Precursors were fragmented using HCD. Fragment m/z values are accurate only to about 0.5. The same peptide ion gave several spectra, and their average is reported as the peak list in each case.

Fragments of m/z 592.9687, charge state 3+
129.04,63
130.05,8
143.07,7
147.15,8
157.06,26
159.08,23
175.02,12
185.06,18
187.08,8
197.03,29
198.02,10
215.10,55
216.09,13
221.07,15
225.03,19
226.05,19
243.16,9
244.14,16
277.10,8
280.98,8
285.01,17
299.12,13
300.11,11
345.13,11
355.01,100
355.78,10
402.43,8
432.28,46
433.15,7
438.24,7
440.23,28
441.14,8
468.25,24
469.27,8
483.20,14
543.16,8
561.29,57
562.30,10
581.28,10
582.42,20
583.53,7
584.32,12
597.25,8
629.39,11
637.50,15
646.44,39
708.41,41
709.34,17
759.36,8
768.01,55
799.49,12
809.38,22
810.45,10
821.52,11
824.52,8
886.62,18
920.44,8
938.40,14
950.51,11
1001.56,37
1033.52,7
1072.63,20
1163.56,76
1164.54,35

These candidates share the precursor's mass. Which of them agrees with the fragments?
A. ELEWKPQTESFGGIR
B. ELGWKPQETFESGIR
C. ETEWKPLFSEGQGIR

Choice B, ELGWKPQETFESGIR. b and y ions matched in the spectrum: 6 for A, 18 for B and 4 for C.

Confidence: 0.99
Peak labels: 157.06 = y1-H2O, 159.08 = immonium W, 175.02 = y1, 215.10 = a2, 225.03 = b2-H2O, 243.16 = b2, 345.13 = y3, 355.01 = y6^2+, 432.28 = y4, 433.15 = y4 isotope, 468.25 = b4-H2O, 469.27 = b4-H2O isotope, 543.16 = y5-H2O, 561.29 = y5, 562.30 = y5 isotope, 582.42 = y10^2+, 597.25 = b5-NH3, 637.50 = y11-H2O^2+, 646.44 = y11^2+, 708.41 = y6, 709.34 = y6 isotope, 768.01 = y13^2+, 809.38 = y7, 810.45 = y7 isotope, 824.52 = y14^2+, 920.44 = y8-H2O, 938.40 = y8, 950.51 = b8-H2O, 1163.56 = y10, 1164.54 = y10 isotope